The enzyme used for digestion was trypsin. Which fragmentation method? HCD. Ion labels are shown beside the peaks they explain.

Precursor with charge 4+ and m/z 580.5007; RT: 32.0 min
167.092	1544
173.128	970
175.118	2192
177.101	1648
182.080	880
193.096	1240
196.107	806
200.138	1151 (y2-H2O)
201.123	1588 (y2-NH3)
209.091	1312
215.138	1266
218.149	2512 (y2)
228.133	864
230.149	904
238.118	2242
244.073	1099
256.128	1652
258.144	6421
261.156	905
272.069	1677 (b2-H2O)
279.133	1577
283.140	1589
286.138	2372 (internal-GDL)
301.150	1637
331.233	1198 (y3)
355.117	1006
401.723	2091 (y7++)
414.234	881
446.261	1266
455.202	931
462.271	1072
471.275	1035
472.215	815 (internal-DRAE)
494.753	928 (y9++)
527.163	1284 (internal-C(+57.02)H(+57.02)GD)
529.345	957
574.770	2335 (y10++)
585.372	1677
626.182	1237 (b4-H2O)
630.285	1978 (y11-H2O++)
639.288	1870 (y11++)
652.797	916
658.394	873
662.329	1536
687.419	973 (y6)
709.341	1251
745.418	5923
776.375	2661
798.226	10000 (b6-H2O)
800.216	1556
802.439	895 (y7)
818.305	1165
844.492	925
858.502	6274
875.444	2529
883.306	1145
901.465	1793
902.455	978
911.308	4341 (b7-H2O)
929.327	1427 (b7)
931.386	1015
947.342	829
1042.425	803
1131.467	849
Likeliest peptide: EC(+57.02)C(+57.02)H(+57.02)GDLLEC(+57.02)ADDRAELAK
Confidence: 0.20
Also possible: (+57.02)-EC(+57.02)C(+57.02)HGDLLEC(+57.02)ADDRAELAK (prob. 0.15)
Positional isomers that this scan does not fully resolve.